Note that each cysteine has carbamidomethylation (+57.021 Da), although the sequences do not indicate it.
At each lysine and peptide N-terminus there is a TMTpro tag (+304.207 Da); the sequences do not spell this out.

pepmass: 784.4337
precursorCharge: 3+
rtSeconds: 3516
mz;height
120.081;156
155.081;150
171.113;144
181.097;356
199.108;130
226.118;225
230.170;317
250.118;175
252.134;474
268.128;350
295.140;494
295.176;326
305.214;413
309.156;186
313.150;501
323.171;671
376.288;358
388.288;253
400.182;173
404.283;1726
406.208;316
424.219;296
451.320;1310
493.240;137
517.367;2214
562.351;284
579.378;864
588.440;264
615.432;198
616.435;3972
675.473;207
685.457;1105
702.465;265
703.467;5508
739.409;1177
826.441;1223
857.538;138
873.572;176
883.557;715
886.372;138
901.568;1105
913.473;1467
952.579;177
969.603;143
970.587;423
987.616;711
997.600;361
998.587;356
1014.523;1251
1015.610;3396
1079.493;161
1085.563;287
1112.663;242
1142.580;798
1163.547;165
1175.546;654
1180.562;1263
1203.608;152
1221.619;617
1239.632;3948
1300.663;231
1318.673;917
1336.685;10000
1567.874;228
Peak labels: y1 +K 451.320, y2 +Q 579.378, y3 +C 739.409, y4 +S 826.441, y5 +S 913.473, y6 +T 1014.523, y7 +A 1085.563, y8 +G 1142.580, y9 +P 1239.632, y10 +P 1336.685, b1 +V 404.283, b2 +L 517.367, b3 +V 616.435, b4 +S 703.467, b6 +PT 901.568, b7 +N 1015.610, b8 +P 1112.663, y2-NH3 562.351, y9-H2O 1221.619, y10-H2O 1318.673, b4-H2O 685.457, b6-H2O 883.557, b7-H2O 997.600, b7-NH3 998.587, a1 376.288, a3 588.440, a4 675.473, a6 873.572, a7 987.616, internal PG 155.081, internal PT-CO 171.113, internal PT-H2O 181.097, internal PT 199.108, internal PGA 226.118, internal PPG 252.134, internal PTN-H2O 295.140, internal NPP 309.156, internal PTN 313.150, internal PPGA 323.171, internal SPTN 400.182, internal PPGAT 424.219, whole tag 305.214
Interpretation: VLVSPTNPPGATSSCQK
Confidence in the match: 99%
Mods: only the fixed ones
Matched intensity: 89%
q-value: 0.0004
Source protein: General vesicular transport factor p115 (Uso1, P41542)
Protein's organism: Rattus norvegicus

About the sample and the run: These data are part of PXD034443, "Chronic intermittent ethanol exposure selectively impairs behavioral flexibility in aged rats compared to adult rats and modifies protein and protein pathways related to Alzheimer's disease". Organism(s): Rattus norvegicus. Protein digestion was performed with trypsin. Data were collected on Q Exactive HF.